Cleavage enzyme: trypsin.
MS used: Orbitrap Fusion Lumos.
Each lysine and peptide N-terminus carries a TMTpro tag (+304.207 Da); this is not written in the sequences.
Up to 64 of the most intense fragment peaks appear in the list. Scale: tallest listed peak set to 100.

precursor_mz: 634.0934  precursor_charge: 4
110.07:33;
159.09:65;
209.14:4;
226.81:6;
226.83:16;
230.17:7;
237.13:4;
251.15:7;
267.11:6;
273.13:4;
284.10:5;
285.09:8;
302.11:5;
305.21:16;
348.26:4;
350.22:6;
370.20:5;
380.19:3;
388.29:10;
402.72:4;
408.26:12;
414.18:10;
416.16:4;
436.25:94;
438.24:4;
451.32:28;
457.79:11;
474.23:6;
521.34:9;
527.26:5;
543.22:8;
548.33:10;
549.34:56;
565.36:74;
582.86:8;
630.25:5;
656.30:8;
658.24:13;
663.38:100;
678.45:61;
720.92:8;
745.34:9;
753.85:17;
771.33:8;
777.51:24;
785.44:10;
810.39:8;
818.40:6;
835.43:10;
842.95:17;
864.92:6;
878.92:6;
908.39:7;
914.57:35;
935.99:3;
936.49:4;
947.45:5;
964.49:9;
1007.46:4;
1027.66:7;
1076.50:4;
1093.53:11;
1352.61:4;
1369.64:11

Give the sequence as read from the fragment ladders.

The precursor ion at m/z 634.0934 carries charge 4+, so its neutral mass is 2532.344 Da.

y series from the C-terminal end, starting value H2O + H+ (19.018):
y1 451.32: +432.30 = K(+304.21)
y2 565.36: +114.04 = N
y3 678.45: +113.09 = L/I
y4 777.51: +99.06 = V
y5 914.57: +137.06 = H
y6 1027.66: +113.09 = L/I
Spacing between the final y ion and MH+: 1505.69 = an open gap

From a start of one proton (1.007), the b ions read from the N-terminal end:
b1 436.25: +435.24 = M with the terminal +304.21
b2 549.34: +113.09 = L/I
b3 663.38: +114.04 = N
b5 964.49: +301.11 = a mass that would fit D + W
b6 1093.53: +129.04 = E
b8 1369.64: +276.11 = a mass that would fit E + F

Across the two ladders, b 1369.64 to the complement of y 1027.66: 137.06 = H

That gives MLN[301.11 Da]E[276.11 Da]HLHVLNK; these steps do not settle the rest. Mass does not tell L from I, so L stands for either.

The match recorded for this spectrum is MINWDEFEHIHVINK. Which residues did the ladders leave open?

The gap of 301.11 is WD, calculated 301.106.
The gap of 276.11 is FE, calculated 276.111.
Whole peptide: calculated 2532.344 Da, measured 2532.344.

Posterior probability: 0.99
Fragment annotation: b3 = 663.38, b1 = 436.25, y2 = 565.36, imm. W = 159.09, y3 = 678.45, b2 = 549.34, y5 = 914.57, imm. H = 110.07, y1 = 451.32, y4 = 777.51, b9^2+ = 753.85, y11^2+ = 842.95, whole tag = 305.21, a1 = 408.26, y5^2+ = 457.79, b8 = 1369.64, b6 = 1093.53, internal FEH = 414.18, y10^2+ = 785.44, y2-17 = 548.33, b9-17^2+ = 745.34, b5 = 964.49, a2 = 521.34, b10^2+ = 810.39, y7^2+ = 582.86, internal EFEH = 543.22, y9^2+ = 720.92, y6 = 1027.66, internal HI = 251.15, b11^2+ = 878.92, internal EH = 267.11, internal IHV = 350.22, internal WD = 302.11, internal FEHI = 527.26, internal HV = 237.13, a5 = 936.49, internal HV-28 = 209.14, b8-17 = 1352.61, internal NWD = 416.16, b6-17 = 1076.50, internal EHI = 380.19, y12^2+ = 935.99